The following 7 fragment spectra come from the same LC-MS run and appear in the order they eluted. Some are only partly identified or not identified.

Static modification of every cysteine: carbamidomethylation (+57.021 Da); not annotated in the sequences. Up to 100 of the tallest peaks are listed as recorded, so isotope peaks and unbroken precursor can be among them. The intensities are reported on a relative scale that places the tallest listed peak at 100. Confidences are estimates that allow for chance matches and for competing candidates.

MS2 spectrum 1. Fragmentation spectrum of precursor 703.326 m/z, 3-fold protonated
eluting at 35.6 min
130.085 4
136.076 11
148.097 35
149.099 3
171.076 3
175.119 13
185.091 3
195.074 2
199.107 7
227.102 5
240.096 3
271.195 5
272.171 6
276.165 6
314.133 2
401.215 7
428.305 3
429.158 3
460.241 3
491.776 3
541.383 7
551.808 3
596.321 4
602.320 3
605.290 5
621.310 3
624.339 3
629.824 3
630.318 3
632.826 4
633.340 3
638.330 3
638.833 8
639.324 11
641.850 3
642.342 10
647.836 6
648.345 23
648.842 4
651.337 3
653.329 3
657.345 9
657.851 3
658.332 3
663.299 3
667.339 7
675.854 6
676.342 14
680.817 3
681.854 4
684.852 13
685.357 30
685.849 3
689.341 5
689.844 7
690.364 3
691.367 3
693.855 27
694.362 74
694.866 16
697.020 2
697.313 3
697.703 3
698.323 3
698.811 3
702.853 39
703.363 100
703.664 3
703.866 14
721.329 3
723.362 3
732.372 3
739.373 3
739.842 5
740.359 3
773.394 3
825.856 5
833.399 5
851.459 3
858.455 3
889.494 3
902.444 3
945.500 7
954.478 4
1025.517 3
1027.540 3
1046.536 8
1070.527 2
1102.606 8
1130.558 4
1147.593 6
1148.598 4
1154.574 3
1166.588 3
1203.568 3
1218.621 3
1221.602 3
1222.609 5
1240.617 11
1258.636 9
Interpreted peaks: 175.119: y1, 272.171: y2, 428.305: y3, 541.383: y4, 271.195: y4 2+, 858.455: y7, 945.500: y8, 1046.536: y9, 1147.593: y10, 1218.621: y11, 653.329: y12 2+, 681.854: y13 2+, 732.372: y14 2+, 833.399: y16 2+, 314.133: b3, 1130.558: y10-NH3, 723.362: y14-H2O 2+, 697.313: precursor-H2O 3+, 1148.598: y10 isotope
Rank 1: ESPESDTGSATTSSDDIK(+28.03)PR
Match confidence: 0.40

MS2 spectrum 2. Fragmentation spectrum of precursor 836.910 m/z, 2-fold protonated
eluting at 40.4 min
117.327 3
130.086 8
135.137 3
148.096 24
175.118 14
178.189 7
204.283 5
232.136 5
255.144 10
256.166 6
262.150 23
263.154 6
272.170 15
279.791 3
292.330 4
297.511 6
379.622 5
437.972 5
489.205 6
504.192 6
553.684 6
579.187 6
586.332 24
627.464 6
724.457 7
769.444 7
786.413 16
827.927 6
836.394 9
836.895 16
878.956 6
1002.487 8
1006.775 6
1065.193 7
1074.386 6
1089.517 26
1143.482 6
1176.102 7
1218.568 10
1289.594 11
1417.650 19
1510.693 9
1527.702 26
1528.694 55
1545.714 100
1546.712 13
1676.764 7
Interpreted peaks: 175.118: y1, 272.170: y2, 586.332: y5, 786.413: y7, 1002.487: y9, 1089.517: y10, 1218.568: y11, 1289.594: y12, 1417.650: y13, 1545.714: y14, 256.166: b2, 255.144: y2-NH3, 1527.702: y14-H2O, 1528.694: y14-NH3, 1546.712: y14 isotope
Rank 1: (+28.03)-VQQAESSEAESNLPR
Match confidence: 0.90

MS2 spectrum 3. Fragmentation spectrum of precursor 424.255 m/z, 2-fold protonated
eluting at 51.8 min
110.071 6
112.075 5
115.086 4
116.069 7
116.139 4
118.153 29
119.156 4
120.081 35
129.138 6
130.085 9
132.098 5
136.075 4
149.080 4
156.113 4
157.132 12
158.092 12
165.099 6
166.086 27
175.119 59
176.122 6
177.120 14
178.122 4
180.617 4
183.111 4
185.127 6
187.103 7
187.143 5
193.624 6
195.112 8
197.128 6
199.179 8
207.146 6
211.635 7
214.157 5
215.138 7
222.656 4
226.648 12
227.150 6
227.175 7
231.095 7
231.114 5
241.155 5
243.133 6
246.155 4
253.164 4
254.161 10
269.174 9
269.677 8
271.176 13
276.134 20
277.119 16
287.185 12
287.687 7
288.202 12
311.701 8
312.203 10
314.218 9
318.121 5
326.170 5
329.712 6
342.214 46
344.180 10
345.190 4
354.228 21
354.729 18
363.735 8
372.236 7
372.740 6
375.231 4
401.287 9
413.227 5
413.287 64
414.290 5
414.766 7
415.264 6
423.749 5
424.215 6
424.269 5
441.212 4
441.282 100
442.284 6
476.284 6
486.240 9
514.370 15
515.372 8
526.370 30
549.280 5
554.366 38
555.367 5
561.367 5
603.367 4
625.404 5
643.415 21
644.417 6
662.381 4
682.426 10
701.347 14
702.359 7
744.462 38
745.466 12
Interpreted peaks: 166.086: y1, 214.157: b2, 342.214: b3, 441.282: b4, 554.366: b5, 682.426: b6, 276.134: y2-H2O, 277.119: y2-NH3, 197.128: b2-NH3, 269.174: b5-NH3 2+, 129.138: a1, 314.218: a3, 413.287: a4, 526.370: a5, 120.081: F immonium, 414.290: a4 isotope, 442.284: b4 isotope, 555.367: b5 isotope
Rank 1: K(+28.03)GQVIQF
Match confidence: 0.90

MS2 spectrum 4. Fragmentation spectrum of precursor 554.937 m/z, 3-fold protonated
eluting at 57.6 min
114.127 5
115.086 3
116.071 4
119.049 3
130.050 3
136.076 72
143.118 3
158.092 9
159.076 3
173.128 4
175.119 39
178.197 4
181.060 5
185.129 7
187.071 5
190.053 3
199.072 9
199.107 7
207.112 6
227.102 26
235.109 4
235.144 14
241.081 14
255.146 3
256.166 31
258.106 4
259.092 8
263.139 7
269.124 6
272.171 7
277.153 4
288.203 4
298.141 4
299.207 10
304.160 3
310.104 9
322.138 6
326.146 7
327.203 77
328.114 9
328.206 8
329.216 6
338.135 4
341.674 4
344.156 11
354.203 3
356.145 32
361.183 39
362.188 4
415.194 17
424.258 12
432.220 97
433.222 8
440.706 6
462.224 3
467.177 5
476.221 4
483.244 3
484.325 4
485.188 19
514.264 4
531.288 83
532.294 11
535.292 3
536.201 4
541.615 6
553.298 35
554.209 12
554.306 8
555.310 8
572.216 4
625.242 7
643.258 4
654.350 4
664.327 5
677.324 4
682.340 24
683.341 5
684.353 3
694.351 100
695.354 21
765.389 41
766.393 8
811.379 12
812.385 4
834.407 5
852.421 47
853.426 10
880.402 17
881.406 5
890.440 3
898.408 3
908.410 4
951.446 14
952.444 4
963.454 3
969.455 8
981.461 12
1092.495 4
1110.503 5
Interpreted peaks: none
Rank 1: no reliable match

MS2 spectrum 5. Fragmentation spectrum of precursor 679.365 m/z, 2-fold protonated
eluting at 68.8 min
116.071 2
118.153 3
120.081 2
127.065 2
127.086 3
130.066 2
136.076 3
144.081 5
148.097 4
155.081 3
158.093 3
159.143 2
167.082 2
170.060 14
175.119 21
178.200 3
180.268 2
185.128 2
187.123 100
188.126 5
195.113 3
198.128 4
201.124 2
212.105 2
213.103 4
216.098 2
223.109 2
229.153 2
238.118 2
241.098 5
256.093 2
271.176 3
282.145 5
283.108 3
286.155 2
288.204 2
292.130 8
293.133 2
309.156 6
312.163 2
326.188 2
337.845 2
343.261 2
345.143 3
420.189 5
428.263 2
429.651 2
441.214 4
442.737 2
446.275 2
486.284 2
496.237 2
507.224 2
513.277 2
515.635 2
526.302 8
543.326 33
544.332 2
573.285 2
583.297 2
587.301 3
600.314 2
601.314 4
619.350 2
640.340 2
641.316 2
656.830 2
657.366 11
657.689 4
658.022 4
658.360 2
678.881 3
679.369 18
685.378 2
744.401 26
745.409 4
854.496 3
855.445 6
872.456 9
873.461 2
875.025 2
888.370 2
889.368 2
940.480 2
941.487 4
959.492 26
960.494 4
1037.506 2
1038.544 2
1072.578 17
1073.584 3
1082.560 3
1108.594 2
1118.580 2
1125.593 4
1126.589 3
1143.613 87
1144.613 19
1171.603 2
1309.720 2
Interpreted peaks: 175.119: y1, 288.204: y2, 446.275: y4, 543.326: y5, 657.366: y6, 744.401: y7, 872.456: y8, 959.492: y9, 1072.578: y10, 1143.613: y11, 286.155: b2, 158.093: y1-NH3, 271.176: y2-NH3, 428.263: y4-H2O, 526.302: y5-NH3, 640.340: y6-NH3, 941.487: y9-H2O, 1125.593: y11-H2O, 187.123: a1, 679.369: precursor 2+, 185.128: AL internal, 201.124: LS internal, 212.105: NP internal, 216.098: SQ internal, 188.126: a1 isotope, 544.332: y5 isotope, 745.409: y7 isotope, 873.461: y8 isotope, 960.494: y9 isotope, 1073.584: y10 isotope, 1126.589: y11-H2O isotope, 1144.613: y11 isotope
Rank 1: (+28.03)-WALSQSNPSALR
Match confidence: 0.90

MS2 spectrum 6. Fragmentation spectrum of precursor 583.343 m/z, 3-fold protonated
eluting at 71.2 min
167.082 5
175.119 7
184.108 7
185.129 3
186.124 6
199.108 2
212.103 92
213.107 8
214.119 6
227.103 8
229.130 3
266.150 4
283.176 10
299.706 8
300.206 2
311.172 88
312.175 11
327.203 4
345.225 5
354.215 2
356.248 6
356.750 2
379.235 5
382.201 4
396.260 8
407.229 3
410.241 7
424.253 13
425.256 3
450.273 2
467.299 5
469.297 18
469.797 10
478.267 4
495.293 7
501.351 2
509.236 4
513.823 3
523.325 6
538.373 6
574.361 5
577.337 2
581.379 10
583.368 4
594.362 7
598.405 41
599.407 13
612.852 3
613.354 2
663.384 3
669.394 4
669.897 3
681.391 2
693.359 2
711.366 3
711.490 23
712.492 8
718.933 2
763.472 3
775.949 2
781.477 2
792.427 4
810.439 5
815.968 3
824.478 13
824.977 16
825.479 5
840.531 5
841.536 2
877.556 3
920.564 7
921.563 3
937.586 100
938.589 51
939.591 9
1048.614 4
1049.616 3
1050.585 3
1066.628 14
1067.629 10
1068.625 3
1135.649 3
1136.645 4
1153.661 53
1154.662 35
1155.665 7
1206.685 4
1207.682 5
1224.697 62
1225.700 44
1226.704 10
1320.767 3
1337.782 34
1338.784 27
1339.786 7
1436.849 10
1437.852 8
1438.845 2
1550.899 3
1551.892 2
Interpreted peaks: none
Rank 1: no confident match

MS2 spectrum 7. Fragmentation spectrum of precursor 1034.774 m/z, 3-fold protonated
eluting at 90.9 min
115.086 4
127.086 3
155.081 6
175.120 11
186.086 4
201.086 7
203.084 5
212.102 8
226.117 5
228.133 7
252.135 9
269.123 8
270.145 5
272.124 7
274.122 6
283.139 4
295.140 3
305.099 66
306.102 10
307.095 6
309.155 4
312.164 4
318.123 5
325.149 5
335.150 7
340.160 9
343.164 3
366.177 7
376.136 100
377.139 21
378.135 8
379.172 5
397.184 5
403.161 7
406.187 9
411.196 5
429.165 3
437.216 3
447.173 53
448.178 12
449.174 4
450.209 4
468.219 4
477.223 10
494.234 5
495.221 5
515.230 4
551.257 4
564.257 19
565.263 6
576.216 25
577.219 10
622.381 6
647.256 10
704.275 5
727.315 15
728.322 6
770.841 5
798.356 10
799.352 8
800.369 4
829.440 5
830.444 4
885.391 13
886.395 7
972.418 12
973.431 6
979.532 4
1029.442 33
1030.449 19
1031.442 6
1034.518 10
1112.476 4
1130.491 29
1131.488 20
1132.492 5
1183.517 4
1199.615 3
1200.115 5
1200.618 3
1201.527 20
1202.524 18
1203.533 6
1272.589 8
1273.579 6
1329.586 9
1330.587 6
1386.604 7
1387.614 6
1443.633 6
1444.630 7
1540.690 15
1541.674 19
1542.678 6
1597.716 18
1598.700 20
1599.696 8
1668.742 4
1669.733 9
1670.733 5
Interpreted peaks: 175.120: y1, 335.150: y2, 406.187: y3, 477.223: y4, 564.257: y5, 727.315: y6, 798.356: y7, 885.391: y8, 972.418: y9, 1029.442: y10, 515.230: y10 2+, 1130.491: y11, 1201.527: y12, 1329.586: y14, 1386.604: y15, 1443.633: y16, 1540.690: y17, 770.841: y17 2+, 1597.716: y18, 1668.742: y19, 318.123: y2-NH3, 274.122: y5-NH3 2+, 1112.476: y11-H2O, 1183.517: y12-H2O, 186.086: GGA internal, 212.102: GGP internal, 226.117: GPA internal, 252.135: PAT-H2O internal, 269.123: GPGG internal, 270.145: PAT internal, 272.124: AAE internal, 283.139: GGPA internal, 340.160: PGGGA internal, 343.164: AAEA internal, 411.196: PGGGAA internal, 565.263: y5 isotope, 728.322: y6 isotope, 799.352: y7 isotope, 886.395: y8 isotope, 1030.449: y10 isotope, 1131.488: y11 isotope, 1132.492: y11 2nd isotope, 1202.524: y12 isotope, 1203.533: y12 2nd isotope, 1330.587: y14 isotope, 1387.614: y15 isotope, 1444.630: y16 isotope
Rank 1: (+28.03)-M(+15.99)MAAEAGSEEGGPATAGPGGGAATGSSAYSAACR
Match confidence: 0.60
Not ruled out: (+28.03)-MM(+15.99)AAEAGSEEGGPATAGPGGGAATGSSAYSAACR (0.30)

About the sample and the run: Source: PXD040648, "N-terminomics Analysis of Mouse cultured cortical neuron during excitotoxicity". The origin of the sample is Mus musculus. Proteolysis: trypsin. Tandem mass spectra were obtained on LTQ Orbitrap by means of HCD fragmentation.